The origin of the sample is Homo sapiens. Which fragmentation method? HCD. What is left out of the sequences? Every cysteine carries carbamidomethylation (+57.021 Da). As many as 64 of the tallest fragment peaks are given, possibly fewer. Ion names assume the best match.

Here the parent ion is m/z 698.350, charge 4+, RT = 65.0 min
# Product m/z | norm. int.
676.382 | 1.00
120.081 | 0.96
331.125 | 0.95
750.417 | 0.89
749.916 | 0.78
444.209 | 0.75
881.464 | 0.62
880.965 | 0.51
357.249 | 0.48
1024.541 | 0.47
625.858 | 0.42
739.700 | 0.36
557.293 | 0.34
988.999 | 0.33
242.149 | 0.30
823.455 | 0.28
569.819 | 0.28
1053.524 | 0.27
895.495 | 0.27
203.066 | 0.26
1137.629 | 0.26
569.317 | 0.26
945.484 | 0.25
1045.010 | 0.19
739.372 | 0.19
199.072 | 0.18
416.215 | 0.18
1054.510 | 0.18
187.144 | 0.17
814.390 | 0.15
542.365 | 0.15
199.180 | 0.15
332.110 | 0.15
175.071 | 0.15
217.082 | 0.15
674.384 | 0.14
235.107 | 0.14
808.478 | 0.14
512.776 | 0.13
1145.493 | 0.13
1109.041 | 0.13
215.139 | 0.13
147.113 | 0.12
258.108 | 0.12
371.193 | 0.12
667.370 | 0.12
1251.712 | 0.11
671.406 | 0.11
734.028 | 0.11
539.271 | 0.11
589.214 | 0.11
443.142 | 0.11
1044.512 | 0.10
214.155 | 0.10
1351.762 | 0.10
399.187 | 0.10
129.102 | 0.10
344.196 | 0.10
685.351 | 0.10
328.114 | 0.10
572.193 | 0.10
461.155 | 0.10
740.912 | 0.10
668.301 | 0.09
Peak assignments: y12++ (676.382), imm. F (120.081), b3+ (331.125), y13++ isotope (750.417), y13++ (749.916), b4+ (444.209), y15++ isotope (881.464), y15++ (880.965), y3+ (357.249), y9+ (1024.541), y11++ (625.858), b5+ (557.293), y17++ (988.999), int(QI) (242.149), y14++ (823.455), y10++ isotope (569.819), y18++ (1053.524), y8+ (895.495), b2+ (203.066), y10+ (1137.629), y10++ (569.317), y16++ (945.484), y18-NH3++ (1045.010), int(ES-H2O) (199.072), a4+ (416.215), int(TL-CO) (187.144), b7+ (814.390), y5+ (542.365), int(SED) (332.110), a2+ (175.071), int(ES) (217.082), y9++ (512.776), b10+ (1145.493), y19-NH3++ (1109.041), int(TL) (215.139), y1+ (147.113), int(QE) (258.108), int(LQE) (371.193), y6+ (671.406), y18-H2O++ (1044.512), int(QI-CO) (214.155), y12+ (1351.762), y1-H2O+ (129.102), b6+ (685.351), y13-H2O++ (740.912)
Candidate: SDQILQESEDFFTLIESHEGKPLK, 99%
PTMs: none
Taxon: Homo sapiens
Neutral mass: 2789.371 Da